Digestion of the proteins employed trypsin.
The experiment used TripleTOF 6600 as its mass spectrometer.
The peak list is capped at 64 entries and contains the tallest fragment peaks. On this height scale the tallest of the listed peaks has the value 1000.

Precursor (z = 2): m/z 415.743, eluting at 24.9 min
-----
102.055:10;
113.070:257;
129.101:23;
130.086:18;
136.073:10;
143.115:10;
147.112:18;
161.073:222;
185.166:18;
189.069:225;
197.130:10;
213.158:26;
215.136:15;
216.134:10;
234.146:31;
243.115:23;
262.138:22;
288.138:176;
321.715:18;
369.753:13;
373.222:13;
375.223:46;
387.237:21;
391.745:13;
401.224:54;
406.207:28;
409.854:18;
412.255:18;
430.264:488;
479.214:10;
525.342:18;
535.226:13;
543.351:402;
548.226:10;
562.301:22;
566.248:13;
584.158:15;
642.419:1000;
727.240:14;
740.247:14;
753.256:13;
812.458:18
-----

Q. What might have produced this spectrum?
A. GMVIPVSK
Probability: 0.99

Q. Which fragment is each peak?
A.
129.101	y1-H2O
130.086	y1-NH3
147.112	y1
161.073	a2
185.166	int VI-CO
189.069	b2
197.130	int PV
213.158	int VI
216.134	y2-H2O
234.146	y2
288.138	b3
321.715	y6²⁺
387.237	y7²⁺
401.224	b4
412.255	y4-H2O
430.264	y4
525.342	y5-H2O
543.351	y5
642.419	y6

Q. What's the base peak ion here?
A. The signal at m/z 642.419 is annotated y6: the last 6 residues (VIPVSK), charge 1+.